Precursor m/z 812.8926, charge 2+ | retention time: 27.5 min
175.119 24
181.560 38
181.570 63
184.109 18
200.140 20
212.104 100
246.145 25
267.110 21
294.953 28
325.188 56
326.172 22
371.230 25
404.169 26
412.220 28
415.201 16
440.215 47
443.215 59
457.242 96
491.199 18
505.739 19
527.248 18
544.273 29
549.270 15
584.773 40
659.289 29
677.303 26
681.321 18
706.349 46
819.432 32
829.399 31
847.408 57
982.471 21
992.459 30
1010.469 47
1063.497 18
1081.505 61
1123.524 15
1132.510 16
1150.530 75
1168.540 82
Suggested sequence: EHHSSVK(+42.01)YASPNLN (99%)
Chemical formula: C70H105N21O24; Calculated mass: 1623.7641 Da; Explained intensity: 72%; Backbone bonds with an ion: 9 of 13; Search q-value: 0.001; Neutral mass: 1623.771 Da; Cleavage: one end was not made by the enzyme; Order not fixed by the main ion series: E1-H2, S5-V6, P11-N12, L13-N14
Fragment assignments: {"int. PN-CO": 184.11, "int. PN": 212.10, "y2": 246.15, "b2": 267.11, "int. PNL": 325.19, "b3": 404.17, "int. SPNL": 412.22, "b7-H2O 2+": 415.20, "y4-NH3": 440.22, "y4": 457.24, "b4": 491.20, "b8 2+": 505.74, "y5-NH3": 527.25, "y5": 544.27, "b10 2+": 584.77, "b6-H2O": 659.29, "b6": 677.30, "b12-H2O 2+": 681.32, "b7-H2O": 829.40, "b7": 847.41, "a8": 982.47, "b8-H2O": 992.46, "b8": 1010.47, "b9-H2O": 1063.50, "b9": 1081.51, "b10-H2O": 1150.53, "b10": 1168.54}

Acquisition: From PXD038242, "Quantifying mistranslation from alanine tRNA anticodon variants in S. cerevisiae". The analysed material came from Saccharomyces cerevisiae. Experimental condition: material: cells; medium: medium lacking leucine and uracil. Digest: trypsin. The instrument was Orbitrap Eclipse, and the fragmentation method was HCD.